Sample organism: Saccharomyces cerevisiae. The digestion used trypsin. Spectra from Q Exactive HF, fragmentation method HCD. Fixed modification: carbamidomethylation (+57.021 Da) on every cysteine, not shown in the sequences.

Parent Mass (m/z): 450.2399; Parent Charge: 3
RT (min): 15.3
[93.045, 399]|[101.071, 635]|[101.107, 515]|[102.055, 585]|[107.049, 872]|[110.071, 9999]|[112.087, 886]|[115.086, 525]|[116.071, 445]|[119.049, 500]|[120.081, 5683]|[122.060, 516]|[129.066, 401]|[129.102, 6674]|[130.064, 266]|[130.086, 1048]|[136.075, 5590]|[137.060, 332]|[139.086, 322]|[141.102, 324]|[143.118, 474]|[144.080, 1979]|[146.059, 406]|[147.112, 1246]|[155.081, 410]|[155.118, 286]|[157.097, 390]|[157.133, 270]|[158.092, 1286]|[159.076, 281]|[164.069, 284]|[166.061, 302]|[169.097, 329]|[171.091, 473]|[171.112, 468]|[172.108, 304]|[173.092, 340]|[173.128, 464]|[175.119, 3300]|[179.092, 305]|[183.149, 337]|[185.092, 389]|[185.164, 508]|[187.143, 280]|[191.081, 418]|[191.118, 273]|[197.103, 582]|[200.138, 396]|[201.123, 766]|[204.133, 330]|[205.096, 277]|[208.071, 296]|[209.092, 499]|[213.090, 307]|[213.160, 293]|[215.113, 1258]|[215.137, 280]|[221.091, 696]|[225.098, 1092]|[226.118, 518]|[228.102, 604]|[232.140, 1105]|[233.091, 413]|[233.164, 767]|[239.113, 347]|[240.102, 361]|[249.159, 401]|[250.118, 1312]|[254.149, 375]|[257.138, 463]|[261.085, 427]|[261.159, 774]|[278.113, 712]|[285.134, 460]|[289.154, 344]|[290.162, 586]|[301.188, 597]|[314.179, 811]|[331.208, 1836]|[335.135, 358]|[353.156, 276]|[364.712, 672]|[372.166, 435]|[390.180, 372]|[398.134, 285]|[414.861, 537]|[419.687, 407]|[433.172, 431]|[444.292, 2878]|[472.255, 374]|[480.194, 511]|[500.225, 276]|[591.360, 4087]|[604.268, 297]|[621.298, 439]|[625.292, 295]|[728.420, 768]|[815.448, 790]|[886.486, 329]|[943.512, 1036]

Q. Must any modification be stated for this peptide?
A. The answer is no.

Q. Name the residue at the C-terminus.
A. Residue: arginine (R).

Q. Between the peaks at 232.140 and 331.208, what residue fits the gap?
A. The spacing comes out at 99.068. That corresponds to valine (V), residue mass 99.068.

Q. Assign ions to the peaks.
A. imm(H) at 110.071, int VG-CO at 129.102, imm(F) at 120.081, imm(Y) at 136.075, y5 at 591.360, y1 at 175.119, y4 at 444.292, y3 at 331.208, int NY-CO at 250.118, y1-NH3 at 158.092, y2-NH3 at 215.113, y2 at 232.140, int SH at 225.098, y9 at 943.512, imm(R-NH3) at 112.087, y3-NH3 at 314.179, y7 at 815.448, int FI at 261.159, y6 at 728.420, int FI-CO at 233.164, int NY at 278.113, int YG at 221.091, y6^2 at 364.712, int GA-CO at 101.071, int SH-CO at 197.103, b2-NH3 at 226.118, a1 at 101.107, int IV-CO at 185.164, int HF-CO at 257.138, int HF at 285.134, b6 at 621.298, int SHF at 372.166, int GA at 129.066, int VG at 157.097, y9^2 at 472.255, int NYG at 335.135, y8 at 886.486, b6-NH3 at 604.268, int IV at 213.160, int AS at 159.076, int GASH at 353.156

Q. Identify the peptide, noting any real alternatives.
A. KNYGASHFIVGR
P(correct): 99%